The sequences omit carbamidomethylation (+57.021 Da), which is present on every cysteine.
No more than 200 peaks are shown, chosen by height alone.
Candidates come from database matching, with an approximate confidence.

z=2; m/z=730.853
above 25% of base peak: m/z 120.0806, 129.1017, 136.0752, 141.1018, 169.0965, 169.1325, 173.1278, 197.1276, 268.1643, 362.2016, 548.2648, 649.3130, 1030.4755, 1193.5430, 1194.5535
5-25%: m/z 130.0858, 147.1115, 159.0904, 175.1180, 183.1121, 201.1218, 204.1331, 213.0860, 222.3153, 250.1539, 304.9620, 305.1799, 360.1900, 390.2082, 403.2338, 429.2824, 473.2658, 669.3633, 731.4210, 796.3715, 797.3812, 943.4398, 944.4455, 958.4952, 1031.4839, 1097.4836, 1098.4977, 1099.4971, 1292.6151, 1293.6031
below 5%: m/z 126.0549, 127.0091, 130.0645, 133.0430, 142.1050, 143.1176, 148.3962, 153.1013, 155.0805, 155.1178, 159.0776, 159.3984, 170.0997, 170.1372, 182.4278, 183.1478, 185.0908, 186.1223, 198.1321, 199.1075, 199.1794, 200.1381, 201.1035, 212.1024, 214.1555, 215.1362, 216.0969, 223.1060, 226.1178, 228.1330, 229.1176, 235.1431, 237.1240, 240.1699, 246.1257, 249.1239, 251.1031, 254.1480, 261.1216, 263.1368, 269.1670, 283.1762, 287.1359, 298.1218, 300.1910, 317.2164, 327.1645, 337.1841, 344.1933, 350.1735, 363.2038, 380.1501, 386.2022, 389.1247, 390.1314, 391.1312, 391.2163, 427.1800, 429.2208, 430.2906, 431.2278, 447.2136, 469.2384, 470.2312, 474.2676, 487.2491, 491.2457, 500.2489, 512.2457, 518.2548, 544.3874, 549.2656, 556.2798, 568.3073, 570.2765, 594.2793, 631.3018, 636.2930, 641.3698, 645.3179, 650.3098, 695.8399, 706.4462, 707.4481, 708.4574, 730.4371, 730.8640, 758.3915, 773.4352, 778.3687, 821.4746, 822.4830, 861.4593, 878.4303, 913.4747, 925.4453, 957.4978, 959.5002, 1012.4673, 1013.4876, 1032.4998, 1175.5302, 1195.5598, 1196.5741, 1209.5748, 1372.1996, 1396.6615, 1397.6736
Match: APVYSFFTGEGTGK
Est. probability: 99%
Molecular formula: C68H97N15O21
Calculated mass: 1459.6983 Da
Explained intensity: 64%
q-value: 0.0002
Order not shown by the fragments: A1-P2
Labelled peaks:
* 120.08 = F immonium
* 129.10 = y_1-H2O
* 130.09 = y_1-NH3
* 136.08 = Y immonium
* 141.10 = a_2
* 142.11 = a_2 13C
* 147.11 = y_1
* 159.08 = internal-TG
* 169.10 = b_2
* 169.13 = internal-PV-CO
* 170.10 = b_2 13C
* 170.14 = internal-PV-CO 13C
* 186.12 = y_2-H2O
* 197.13 = internal-PV
* 198.13 = internal-PV 13C
* 204.13 = y_2
* 216.10 = internal-GTG
* 223.11 = internal-YS-CO
* 235.14 = internal-VY-CO
* 240.17 = a_3
* 249.12 = internal-FT
* 250.15 = b_3-H2O
* 251.10 = internal-YS
* 263.14 = internal-VY
* 268.16 = b_3
* 269.17 = b_3 13C
* 305.18 = y_3
* 344.19 = y_4-H2O
* 360.19 = internal-PVY
* 362.20 = y_4
* 363.20 = y_4 13C
* 403.23 = a_4
* 431.23 = b_4
* 491.25 = y_5
* 500.25 = b_5-H2O
* 518.25 = b_5
* 548.26 = y_6
* 549.27 = y_6 13C
* 631.30 = y_7-H2O
* 649.31 = y_7
* 778.37 = y_8-H2O
* 796.37 = y_8
* 797.38 = y_8 13C
* 925.45 = y_9-H2O
* 943.44 = y_9
* 944.45 = y_9 13C
* 1012.47 = y_10-H2O
* 1030.48 = y_10
* 1031.48 = y_10 13C
* 1175.53 = y_11-H2O
* 1193.54 = y_11
* 1194.55 = y_11 13C
* 1195.56 = y_11 13C2
* 1292.62 = y_12

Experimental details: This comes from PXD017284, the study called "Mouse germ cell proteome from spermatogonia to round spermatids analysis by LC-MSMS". This sample is of Mus musculus origin. Sample conditions: material: male germ cells; fraction: fraction 4. Digestion of the proteins employed trypsin. Fragmentation by HCD; spectra measured on Q Exactive HF.